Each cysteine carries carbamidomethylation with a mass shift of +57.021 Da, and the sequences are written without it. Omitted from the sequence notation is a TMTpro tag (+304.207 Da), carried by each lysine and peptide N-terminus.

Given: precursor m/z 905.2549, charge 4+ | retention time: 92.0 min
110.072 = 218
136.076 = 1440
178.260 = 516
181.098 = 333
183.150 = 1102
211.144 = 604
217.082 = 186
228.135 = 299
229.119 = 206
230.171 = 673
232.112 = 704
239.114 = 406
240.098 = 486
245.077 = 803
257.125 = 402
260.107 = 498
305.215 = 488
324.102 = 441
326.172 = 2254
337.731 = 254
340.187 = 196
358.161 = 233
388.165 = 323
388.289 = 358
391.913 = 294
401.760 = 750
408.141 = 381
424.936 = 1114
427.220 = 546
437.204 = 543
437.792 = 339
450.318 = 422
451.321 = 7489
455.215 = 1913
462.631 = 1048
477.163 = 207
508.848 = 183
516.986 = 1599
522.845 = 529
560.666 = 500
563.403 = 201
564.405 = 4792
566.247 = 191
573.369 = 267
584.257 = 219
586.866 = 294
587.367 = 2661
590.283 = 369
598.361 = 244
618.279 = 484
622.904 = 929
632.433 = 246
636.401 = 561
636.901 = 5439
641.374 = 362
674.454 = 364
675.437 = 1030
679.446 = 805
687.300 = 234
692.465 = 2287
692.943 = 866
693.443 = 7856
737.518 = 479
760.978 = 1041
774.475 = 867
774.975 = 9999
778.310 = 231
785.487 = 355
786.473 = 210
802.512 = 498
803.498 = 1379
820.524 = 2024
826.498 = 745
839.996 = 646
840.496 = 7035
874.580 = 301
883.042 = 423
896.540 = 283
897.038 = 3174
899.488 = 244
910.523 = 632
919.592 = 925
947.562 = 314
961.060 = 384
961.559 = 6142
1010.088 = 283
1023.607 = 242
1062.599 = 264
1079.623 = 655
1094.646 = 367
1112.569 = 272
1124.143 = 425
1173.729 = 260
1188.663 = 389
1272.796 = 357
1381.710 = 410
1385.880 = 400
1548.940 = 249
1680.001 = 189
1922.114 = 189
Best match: KHGLEVIYMIEPIDEYCVQQLK
Estimated probability: 99%
Other contenders: none found
Mods: only the fixed ones
Molecular formula: C146[13C]21H268N32[15N]6O45S2
Cleavages seen: 19 of 21
From protein: Heat shock protein HSP 90-alpha (Hsp90aa1, P07901)
Position in protein: 514-535
Taxon: Mus musculus
Measured neutral mass: 3616.990 Da
Stretches of unproven order: G3-L4, I13-D14
Identified fragments:
110.072	imm H
136.076	imm Y
183.150	internal-PI-CO
211.144	internal-PI
217.082	internal-DE-CO
228.135	internal-VQ
229.119	internal-EV
232.112	internal-CV-CO
245.077	internal-DE
257.125	internal-QQ
260.107	internal-CV
305.215	cleaved tag
324.102	internal-YC
326.172	internal-PID
340.187	internal-IEP
358.161	internal-IDE
388.165	internal-CVQ
391.913	b5+++
408.141	internal-DEY
424.936	b6+++
437.792	b2++
451.321	y1+
455.215	internal-EPID
462.631	b7+++
516.986	b8+++
522.845	b4++
560.666	b9+++
564.405	y2+
587.367	b5++
598.361	b10+++
618.279	internal-PIDEY
636.901	b6++
641.374	b11+++
674.454	y3-H2O+
675.437	y3-NH3+
692.465	y3+
693.443	b7++
737.518	b1+
774.975	b8++
778.310	internal-PIDEYC
802.512	y4-H2O+
803.498	y4-NH3+
820.524	y4+
840.496	b9++
874.580	b2+
897.038	b10++
919.592	y5+
961.559	b11++
1010.088	b12++
1062.599	y6-NH3+
1079.623	y6+
1124.143	b14++
1173.729	b5+
1188.663	b15++
1272.796	b6+
1385.880	b7+
1548.940	b8+
1922.114	b11+

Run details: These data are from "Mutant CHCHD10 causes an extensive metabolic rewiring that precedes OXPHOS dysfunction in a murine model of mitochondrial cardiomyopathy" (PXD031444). The sample originates from Mus musculus. Experimental condition: material: heart. Protein digestion was performed with trypsin. Note that the data were acquired on Orbitrap Fusion Lumos with HCD fragmentation.